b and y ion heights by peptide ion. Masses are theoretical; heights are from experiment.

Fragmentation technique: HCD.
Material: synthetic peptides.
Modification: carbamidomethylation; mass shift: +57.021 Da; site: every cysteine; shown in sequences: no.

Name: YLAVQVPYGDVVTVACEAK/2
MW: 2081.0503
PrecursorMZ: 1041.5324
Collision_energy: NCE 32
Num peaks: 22
147.113 2 y1
218.150 3 y2
277.155 45 b2
348.192 64 b3
447.260 24 b4
507.223 10 y4
575.319 21 b5
578.260 29 y5
674.387 8 b6
677.329 12 y6
704.842 8 y13++
754.377 2 y14++
778.376 24 y7
877.445 10 y8
903.459 2 y17++
976.513 7 y9
1091.540 4 y10
1148.562 9 y11
1311.625 5 y12
1408.678 100 y13
1507.746 12 y14
1635.805 4 y15

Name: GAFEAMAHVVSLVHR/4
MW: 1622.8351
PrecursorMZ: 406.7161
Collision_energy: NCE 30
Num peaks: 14
129.066 32 b2
175.119 63 y1
312.178 71 y2
316.191 9 y8+++
411.246 56 y3
473.783 57 y8++
509.301 31 y9++
524.330 18 y4
574.821 11 y10++
610.340 48 y11++
611.362 95 y5
710.431 100 y6
809.499 79 y7
946.558 11 y8

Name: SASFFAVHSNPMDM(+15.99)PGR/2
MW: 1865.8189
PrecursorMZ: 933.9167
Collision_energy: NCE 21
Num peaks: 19
329.193 28 y3
476.229 82 y4
579.245 13 y10++
611.282 17 b6
628.779 12 y11++
664.298 23 y12++
710.351 15 b7
737.832 28 y13++
811.366 17 y14++
819.349 35 y7
847.410 48 b8
854.882 25 y15++
1020.424 66 y9
1048.485 42 b10
1157.483 100 y10
1256.551 25 y11
1327.588 20 y12
1391.605 77 b13
1538.640 16 b14

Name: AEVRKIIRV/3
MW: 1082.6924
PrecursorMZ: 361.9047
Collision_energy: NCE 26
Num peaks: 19
118.086 1 y1
201.087 9 b2
228.632 1 b4++
250.681 1 y4++
274.187 2 y2
292.679 1 b5++
300.155 1 b3
314.729 1 y5++
349.221 4 b6++
387.271 14 y3
392.779 31 y6++
442.314 100 y7++
456.257 1 b4
483.814 1 b8++
500.355 6 y4
506.835 93 y8++
584.352 6 b5
628.450 3 y5
697.436 1 b6

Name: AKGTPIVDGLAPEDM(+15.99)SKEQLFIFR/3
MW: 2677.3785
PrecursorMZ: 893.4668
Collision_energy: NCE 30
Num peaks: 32
175.119 27 y1
200.139 41 b2
257.161 8 b3
322.187 15 y2
358.208 50 b4
435.271 25 y3
540.814 10 y8++
568.345 15 b6
582.340 24 y4
584.330 9 y9++
657.847 14 y10++
667.414 11 b7
695.424 13 y5
715.361 22 y11++
782.441 11 b8
823.482 19 y6
828.409 100 y13++
863.927 35 y14++
863.938 35 b17++
948.980 53 y16++
952.525 51 y7
952.546 51 b10
1006.493 27 y17++
1023.583 27 b11
1056.027 37 y18++
1112.570 18 y19++
1161.096 87 y20++
1167.652 20 y9
1211.620 15 y21++
1240.130 31 y22++
1364.706 10 b14
1655.810 35 y13

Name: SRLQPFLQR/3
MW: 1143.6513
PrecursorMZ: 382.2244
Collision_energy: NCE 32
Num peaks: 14
175.119 39 y1
208.634 1 y3++
243.145 8 b4++
244.140 22 b2
291.672 4 b5++
303.178 31 y2
330.695 9 y5++
357.224 27 b3
365.206 1 b6++
416.262 100 y3
485.283 95 b4
563.330 46 y4
660.383 39 y5
729.404 4 b6

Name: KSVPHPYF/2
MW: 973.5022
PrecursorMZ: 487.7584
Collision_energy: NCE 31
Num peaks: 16
166.086 5 y1
216.134 4 b2
275.161 10 b5++
315.203 8 b3
323.687 7 b6++
329.150 36 y2
405.219 10 b7++
412.255 2 b4
426.202 100 y3
549.314 50 b5
563.261 9 y4
646.367 2 b6
660.314 54 y5
759.382 12 y6
809.430 2 b7
846.414 37 y7

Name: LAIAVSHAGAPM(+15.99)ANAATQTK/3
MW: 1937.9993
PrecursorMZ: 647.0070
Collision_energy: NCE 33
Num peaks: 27
147.113 23 y1
185.128 100 b2
248.160 30 y2
298.213 30 b3
369.250 21 b4
376.219 15 y3
402.714 12 y8++
410.737 75 b9++
477.267 43 y4
524.758 96 y10++
548.304 50 y5
619.341 46 y6
692.836 19 y14++
733.384 52 y7
736.352 47 y15++
763.446 12 b8
785.886 26 y16++
804.421 65 y8
820.468 98 b9
846.430 25 b18++
877.946 41 y18++
891.505 86 b10
913.465 15 y19++
951.456 26 y9
1048.509 54 y10
1176.568 25 y12
1247.605 17 y13

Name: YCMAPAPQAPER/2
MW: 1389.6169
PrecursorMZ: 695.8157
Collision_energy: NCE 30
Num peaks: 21
175.119 2 y1
304.162 1 y2
324.101 37 b2
349.185 4 y6++
384.704 1 y7++
401.214 4 y3
433.230 3 y8++
455.142 20 b3
468.749 2 y9++
472.251 2 y4
526.179 6 b4
600.310 1 y5
614.284 1 y11++
623.232 1 b5
694.269 1 b6
697.363 14 y6
768.400 4 y7
865.453 100 y8
936.490 20 y9
1067.530 27 y10
1227.561 1 y11

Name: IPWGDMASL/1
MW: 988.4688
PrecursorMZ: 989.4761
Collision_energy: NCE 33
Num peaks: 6
211.144 46 b2
397.223 24 b3
454.245 28 b4
569.272 24 b5
700.312 15 b6
876.392 100 y8

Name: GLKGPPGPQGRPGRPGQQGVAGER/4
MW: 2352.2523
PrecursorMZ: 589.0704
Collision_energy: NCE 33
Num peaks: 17
171.113 1 b2
175.119 4 y1
299.208 2 b3
356.229 8 b4
432.220 1 y4
453.282 1 b5
582.975 1 y17+++
588.310 1 y6
589.324 39 b18+++
601.982 2 y18+++
608.331 1 b19+++
634.333 11 y19+++
654.842 3 y13++
666.684 40 y20+++
685.691 100 y21+++
727.054 1 b23+++
728.390 14 y22+++

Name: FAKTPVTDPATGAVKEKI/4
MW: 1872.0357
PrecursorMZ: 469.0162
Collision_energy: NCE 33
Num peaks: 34
132.102 8 y1
219.113 11 b2
224.631 1 b4++
260.197 13 y2
273.158 27 b5++
322.692 2 b6++
338.538 38 y10+++
344.224 1 y6++
347.208 12 b3
372.734 3 y7++
373.216 5 b7++
376.880 1 y11+++
389.239 7 y3
423.258 11 y8++
430.729 3 b8++
448.255 34 b4
458.777 12 y9++
479.256 1 b9++
507.303 100 y10++
517.334 16 y4
545.308 22 b5
552.317 1 y16+++
564.817 8 y11++
615.340 7 y12++
616.403 8 y5
629.327 1 b13++
644.377 11 b6
687.440 4 y6
744.461 18 y7
845.509 26 y8
860.451 2 b8
916.546 12 y9
1013.599 9 y10
1229.674 1 y12